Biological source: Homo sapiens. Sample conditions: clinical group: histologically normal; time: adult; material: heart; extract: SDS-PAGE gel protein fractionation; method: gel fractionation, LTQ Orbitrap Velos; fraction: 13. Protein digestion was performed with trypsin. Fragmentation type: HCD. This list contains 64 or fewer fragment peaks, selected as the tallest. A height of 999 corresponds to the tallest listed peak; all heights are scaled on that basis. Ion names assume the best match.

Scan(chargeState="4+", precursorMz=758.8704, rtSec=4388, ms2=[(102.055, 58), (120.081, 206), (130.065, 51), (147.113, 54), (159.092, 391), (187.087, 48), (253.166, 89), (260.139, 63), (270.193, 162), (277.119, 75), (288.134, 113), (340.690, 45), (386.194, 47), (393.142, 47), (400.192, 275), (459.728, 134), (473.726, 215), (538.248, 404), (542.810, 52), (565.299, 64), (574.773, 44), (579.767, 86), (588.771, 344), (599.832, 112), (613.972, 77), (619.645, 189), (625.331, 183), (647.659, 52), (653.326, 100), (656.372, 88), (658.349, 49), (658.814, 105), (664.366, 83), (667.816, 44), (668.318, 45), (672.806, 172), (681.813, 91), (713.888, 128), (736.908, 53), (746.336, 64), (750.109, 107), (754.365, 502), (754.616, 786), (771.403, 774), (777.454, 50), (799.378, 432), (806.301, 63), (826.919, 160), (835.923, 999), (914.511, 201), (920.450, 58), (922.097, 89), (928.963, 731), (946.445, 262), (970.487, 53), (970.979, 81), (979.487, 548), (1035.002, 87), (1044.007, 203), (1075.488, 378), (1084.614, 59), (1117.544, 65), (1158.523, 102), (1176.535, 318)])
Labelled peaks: 102.055 [immonium E], 120.081 [immonium F], 147.113 [y1], 159.092 [immonium W], 260.139 [int(TW-CO)], 277.119 [int(FE)], 288.134 [int(TW)], 400.192 [b6++], 473.726 [b7++], 538.248 [b8++], 542.810 [y10++], 565.299 [y5], 579.767 [b9-H2O++], 588.771 [b9++], 599.832 [y11++], 619.645 [y16+++], 653.326 [y17+++], 656.372 [y12++], 664.366 [y6], 672.806 [b10-H2O++], 681.813 [b10++], 713.888 [y13++], 746.336 [b11++], 754.365 [parent-H2O++++], 754.616 [parent-NH3++++], 771.403 [y14++], 777.454 [y7], 799.378 [b6], 826.919 [y15-H2O++], 835.923 [y15++], 914.511 [y8], 920.450 [y16-NH3++], 928.963 [y16++], 946.445 [b7], 970.487 [y17-H2O++], 970.979 [y17-NH3++], 979.487 [y17++], 1035.002 [y18-H2O++], 1044.007 [y18++], 1075.488 [b8], 1084.614 [y10], 1117.544 [y19++], 1158.523 [b9-H2O], 1176.535 [b9]
Sequence: [Carbamyl]-LRPEEMFETWEDDLNGIHIVAFAEK
Confidence in the match: secure
Alternative assignments: -
PTMs: carbamylation on the N-terminus; Calculated mass: 3031.4386 Da; Precursor mass error: +4.6 ppm; Source protein: Calsequestrin-2 (CASQ2, O14958)